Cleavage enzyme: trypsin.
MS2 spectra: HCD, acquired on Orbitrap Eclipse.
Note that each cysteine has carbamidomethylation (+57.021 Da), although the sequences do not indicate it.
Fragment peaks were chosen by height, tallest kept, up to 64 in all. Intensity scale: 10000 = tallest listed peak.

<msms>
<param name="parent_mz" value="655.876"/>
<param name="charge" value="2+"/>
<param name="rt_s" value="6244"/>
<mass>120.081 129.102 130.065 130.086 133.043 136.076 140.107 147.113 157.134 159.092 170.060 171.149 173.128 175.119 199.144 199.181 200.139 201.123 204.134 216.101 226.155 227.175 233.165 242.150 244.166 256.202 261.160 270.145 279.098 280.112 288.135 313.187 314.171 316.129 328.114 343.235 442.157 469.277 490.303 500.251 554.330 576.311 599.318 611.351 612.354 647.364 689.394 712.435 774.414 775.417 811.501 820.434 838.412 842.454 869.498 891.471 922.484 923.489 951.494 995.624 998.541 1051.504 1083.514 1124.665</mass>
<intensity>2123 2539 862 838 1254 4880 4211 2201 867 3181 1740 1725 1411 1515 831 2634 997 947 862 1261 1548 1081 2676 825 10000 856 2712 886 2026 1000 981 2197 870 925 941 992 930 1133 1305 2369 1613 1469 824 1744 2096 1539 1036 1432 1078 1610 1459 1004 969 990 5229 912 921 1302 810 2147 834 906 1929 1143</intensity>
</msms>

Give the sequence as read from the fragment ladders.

Converting the precursor at m/z 655.876 (2+) to neutral mass gives 1309.737 Da.

y series, read from the C-terminus, starting from water plus a proton (19.018):
y1 147.113: +128.095 = K
y2 244.166: +97.053 = P
y3 343.235: +99.069 = V
y ion 712.435: +369.200 = an unassigned stretch
y ion 811.501: +99.066 = V
y ion 995.624: +184.123 = perhaps A + L/I (order unknown)
y ion 1124.665: +129.041 = E
Spacing between the final y ion and MH+: 186.08 = W

b ladder from the N-terminus, baseline proton = 1.007:
b2 316.129: +315.122 = perhaps E + W (order unknown)
b ion 500.251: +184.122 = perhaps A + L/I (order unknown)
b ion 599.318: +99.067 = V

These singly charged ions give only part of the sequence: WE[184.122]V[369.200]VPK.

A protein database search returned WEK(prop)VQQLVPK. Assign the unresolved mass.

K(prop) weighs 184.121, for the gap of 184.122.
QQL weighs 369.201, for the gap of 369.200.
Its calculated mass is 1309.739 Da, and the precursor gives 1309.737.

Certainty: 90%
Assignments: 129.102 [y1-H2O+] | 130.086 [y1-NH3+] | 147.113 [y1+] | 159.092 [immonium W] | 226.155 [y2-H2O+] | 244.166 [y2+] | 288.135 [a2+] | 316.129 [b2+] | 343.235 [y3+] | 469.277 [int(VQQL)] | 500.251 [b3+] | 599.318 [b4+] | 647.364 [precursor-NH3++] | 712.435 [y6+] | 811.501 [y7+] | 838.412 [b6-NH3+] | 951.494 [b7-NH3+] | 995.624 [y8+] | 1124.665 [y9+]